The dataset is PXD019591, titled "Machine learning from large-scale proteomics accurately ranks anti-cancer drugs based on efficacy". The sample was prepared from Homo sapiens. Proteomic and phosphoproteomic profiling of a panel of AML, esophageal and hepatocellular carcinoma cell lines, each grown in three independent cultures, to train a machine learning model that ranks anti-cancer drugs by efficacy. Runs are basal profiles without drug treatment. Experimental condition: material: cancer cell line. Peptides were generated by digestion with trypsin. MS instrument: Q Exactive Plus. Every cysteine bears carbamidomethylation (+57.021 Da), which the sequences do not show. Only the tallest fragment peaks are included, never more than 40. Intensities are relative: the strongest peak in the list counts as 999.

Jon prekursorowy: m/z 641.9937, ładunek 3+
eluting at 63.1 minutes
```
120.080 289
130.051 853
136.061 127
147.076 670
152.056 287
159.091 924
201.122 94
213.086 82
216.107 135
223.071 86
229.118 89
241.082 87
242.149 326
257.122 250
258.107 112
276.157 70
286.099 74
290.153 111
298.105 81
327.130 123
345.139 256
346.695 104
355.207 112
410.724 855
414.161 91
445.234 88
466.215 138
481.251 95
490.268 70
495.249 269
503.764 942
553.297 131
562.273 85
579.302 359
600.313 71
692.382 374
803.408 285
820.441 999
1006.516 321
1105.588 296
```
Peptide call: [Carbamyl]-RHEILQWVLQTDSQQ (90%)
Mods: carbamylation on the N-terminus
Elemental formula: C83H130N26O27
Monoisotopic mass: 1922.9599 Da
Precursor error: -0.3 ppm
Intensity explained: 80%
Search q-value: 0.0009
Stretches of unproven order: R1-E3, L9-Q14
Assigned peaks: 130.051 -> y1-NH3, 147.076 -> y1, 159.091 -> Imm-W, 242.149 -> internal LQ, 257.122 -> y2-H2O, 258.107 -> y2-NH3, 290.153 -> b4 2+, 345.139 -> y3-NH3, 346.695 -> b5 2+, 410.724 -> b6 2+, 466.215 -> b3, 495.249 -> b7-NH3 2+, 503.764 -> b7 2+, 553.297 -> b8 2+, 562.273 -> b4-NH3, 579.302 -> b4, 692.382 -> b5, 803.408 -> b6-NH3, 820.441 -> b6, 1006.516 -> b7, 1105.588 -> b8